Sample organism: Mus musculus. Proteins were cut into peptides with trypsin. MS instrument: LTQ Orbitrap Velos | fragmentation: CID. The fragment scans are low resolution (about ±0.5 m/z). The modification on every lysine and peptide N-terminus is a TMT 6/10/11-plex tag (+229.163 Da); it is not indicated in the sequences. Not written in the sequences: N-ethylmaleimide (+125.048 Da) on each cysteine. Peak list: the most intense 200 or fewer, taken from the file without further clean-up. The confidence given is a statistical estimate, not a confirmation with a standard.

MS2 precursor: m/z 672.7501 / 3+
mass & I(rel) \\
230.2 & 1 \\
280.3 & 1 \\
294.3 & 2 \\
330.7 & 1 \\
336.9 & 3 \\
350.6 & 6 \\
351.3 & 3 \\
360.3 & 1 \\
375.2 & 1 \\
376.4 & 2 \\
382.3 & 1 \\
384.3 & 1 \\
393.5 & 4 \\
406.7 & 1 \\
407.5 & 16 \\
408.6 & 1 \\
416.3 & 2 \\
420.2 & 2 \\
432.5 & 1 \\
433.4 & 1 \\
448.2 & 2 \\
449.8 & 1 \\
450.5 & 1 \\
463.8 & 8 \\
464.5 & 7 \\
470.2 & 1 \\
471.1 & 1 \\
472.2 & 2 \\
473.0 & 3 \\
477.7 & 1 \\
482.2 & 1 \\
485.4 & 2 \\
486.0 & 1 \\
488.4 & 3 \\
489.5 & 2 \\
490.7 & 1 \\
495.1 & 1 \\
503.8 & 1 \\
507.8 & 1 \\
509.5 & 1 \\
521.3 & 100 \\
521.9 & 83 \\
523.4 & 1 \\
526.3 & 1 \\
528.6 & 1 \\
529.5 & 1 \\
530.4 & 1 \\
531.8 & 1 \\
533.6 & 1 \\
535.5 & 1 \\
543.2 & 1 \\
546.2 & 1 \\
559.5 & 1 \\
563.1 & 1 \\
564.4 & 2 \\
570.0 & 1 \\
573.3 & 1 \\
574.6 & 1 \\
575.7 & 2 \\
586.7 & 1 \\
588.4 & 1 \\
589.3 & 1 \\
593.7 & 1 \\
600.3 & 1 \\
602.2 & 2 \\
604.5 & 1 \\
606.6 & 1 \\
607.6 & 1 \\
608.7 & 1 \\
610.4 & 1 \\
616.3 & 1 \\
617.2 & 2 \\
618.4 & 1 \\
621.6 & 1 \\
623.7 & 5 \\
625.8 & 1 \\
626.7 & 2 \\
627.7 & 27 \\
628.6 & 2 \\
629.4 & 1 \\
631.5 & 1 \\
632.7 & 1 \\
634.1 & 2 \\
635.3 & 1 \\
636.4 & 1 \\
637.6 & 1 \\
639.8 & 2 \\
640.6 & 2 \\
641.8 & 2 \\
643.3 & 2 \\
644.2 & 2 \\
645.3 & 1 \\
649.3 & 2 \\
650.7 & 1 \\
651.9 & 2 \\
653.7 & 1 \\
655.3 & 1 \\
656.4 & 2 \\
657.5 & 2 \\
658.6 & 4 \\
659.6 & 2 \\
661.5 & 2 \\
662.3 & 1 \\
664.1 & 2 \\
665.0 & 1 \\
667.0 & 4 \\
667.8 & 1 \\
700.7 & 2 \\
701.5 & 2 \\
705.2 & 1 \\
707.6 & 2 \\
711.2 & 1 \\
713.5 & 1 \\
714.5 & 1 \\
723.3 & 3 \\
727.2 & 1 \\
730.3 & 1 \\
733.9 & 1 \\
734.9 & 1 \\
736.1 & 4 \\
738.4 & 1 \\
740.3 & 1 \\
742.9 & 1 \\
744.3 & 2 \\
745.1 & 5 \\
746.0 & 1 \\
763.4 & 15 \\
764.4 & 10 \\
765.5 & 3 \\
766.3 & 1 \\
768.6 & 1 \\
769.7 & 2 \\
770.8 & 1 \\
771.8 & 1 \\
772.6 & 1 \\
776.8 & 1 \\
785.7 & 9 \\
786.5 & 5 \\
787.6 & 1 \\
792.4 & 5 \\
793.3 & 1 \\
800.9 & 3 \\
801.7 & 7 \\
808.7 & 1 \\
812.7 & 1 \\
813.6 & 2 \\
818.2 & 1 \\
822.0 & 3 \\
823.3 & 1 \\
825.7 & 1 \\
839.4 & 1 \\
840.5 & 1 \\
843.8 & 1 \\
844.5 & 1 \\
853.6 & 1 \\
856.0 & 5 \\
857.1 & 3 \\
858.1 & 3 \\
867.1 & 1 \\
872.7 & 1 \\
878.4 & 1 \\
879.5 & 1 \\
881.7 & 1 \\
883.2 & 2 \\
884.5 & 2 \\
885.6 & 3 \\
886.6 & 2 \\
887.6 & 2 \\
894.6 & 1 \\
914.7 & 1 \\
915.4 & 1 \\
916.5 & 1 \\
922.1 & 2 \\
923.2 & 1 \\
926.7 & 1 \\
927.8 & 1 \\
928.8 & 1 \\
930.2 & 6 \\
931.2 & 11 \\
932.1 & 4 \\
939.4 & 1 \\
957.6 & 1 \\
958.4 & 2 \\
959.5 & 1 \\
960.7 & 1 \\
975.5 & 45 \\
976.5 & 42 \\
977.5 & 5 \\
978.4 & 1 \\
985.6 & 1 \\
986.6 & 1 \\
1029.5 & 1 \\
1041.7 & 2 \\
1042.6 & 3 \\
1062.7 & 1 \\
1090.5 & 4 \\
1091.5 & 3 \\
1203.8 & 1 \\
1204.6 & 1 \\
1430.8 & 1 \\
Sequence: KLLLDPDFSLLQR (confidence 0.99)
PTMs: only the fixed ones
Molecular formula: C88[13C]8H160N20[15N]2O24
Calculated monoisotopic mass: 2015.2185 Da
Precursor neutral mass: 2015.228 Da
Order not shown by the fragments: P6-D7, F8-S9, L11-R13
Matched peaks: {"294.3": "b1 2+", "407.5": "b3 2+", "463.8": "b4 2+", "488.4": "y8 2+", "521.3": "b5 2+", "627.7": "b7 2+", "744.3": "b9 2+", "763.4": "y6", "785.7": "a3", "800.9": "b10 2+", "975.5": "y8", "1090.5": "y9", "1091.5": "y9 isotope"}